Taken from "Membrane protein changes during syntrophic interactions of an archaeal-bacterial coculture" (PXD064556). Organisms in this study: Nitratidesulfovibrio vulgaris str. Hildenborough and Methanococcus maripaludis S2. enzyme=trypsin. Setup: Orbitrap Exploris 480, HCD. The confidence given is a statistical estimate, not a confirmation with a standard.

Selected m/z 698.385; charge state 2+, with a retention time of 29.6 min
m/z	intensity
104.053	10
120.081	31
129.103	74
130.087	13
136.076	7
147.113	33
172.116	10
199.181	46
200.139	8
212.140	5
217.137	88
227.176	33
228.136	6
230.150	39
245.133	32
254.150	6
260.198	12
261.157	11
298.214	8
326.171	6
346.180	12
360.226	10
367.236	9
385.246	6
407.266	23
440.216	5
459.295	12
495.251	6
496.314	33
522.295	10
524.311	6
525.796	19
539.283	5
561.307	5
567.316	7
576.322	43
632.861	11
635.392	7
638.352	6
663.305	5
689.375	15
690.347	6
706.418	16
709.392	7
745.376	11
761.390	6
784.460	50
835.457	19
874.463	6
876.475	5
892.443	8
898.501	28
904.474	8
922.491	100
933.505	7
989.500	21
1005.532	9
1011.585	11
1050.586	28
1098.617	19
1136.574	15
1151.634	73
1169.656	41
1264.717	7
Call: MITKSEALDFLK
Probability correct: 50%
Runners-up: MITKSEAIDFLK, 50%
Observed mass: 1394.755 Da
Matched peaks for the first candidate: Imm-M (104.05), Imm-F (120.08), y1-18 (129.10), y1-17 (130.09), y1 (147.11), TK-18 internal (212.14), a2 (217.14), TK internal (230.15), b2 (245.13), y2 (260.20), b3 (346.18), y3 (407.27), b9^2 (495.25), y4 (522.30), y9^2 (525.80), b5 (561.31), y10-18^2 (567.32), y10^2 (576.32), y11^2 (632.86), precursor-18^2 (689.38), b6 (690.35), y6 (706.42), b7 (761.39), y7 (835.46), y8-18 (904.47), y8 (922.49), b9 (989.50), y9 (1050.59), b10 (1136.57), y10 (1151.63), y11 (1264.72)
Likely co-fragmented peptide: ILASLNPDIVVNK/2 at m/z 698.42, with b2 (227.18), y2 (261.16), b3 (298.21), y3 (360.23), b4 (385.25), y4 (459.30), y7 (784.46), y8 (898.50), y9 (1011.59), y10 (1098.62), y11 (1169.66)